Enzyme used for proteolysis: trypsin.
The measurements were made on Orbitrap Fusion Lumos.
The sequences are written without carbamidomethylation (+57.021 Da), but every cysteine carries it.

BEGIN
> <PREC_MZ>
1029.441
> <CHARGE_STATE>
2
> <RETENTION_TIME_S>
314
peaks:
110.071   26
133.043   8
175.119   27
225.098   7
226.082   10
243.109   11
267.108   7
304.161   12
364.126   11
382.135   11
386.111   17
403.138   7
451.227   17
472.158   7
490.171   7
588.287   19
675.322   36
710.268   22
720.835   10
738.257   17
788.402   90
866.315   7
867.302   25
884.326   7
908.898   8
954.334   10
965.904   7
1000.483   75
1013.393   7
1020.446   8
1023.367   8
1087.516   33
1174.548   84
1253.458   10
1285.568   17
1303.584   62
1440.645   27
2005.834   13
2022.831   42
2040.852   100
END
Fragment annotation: y1 +R = 175.12, y2 +E = 304.16, y3 +F = 451.23, y4 +H = 588.29, y5 +S = 675.32, y6 +I = 788.40, y8 +PD = 1000.48, y9 +S = 1087.52, y10 +S = 1174.55, y11 +E = 1303.58, y12 +H = 1440.65, y12²⁺ = 720.84, b2 +QN = 243.11, b3 +C = 403.14, b4 +S = 490.17, b7 +QHE = 884.33, y11-H2O = 1285.57, b2-H2O = 225.10, b2-NH3 = 226.08, b3-NH3 = 386.11, b4-H2O = 472.16, b6-NH3 = 738.26, b7-H2O = 866.32, b7-NH3 = 867.30, b8-NH3 = 954.33, b11-NH3 = 1253.46, HE internal = 267.11, H immonium = 110.07, C(cam) immonium = 133.04
ID: QNCSQHESSPDISHFER - 99%
Modifications: only the fixed ones; Elemental formula: C83H124N28O32S; Explained intensity: 75%; Bonds covered: 14 of 16; Stretches of unproven order: Q1-N2, P10-D11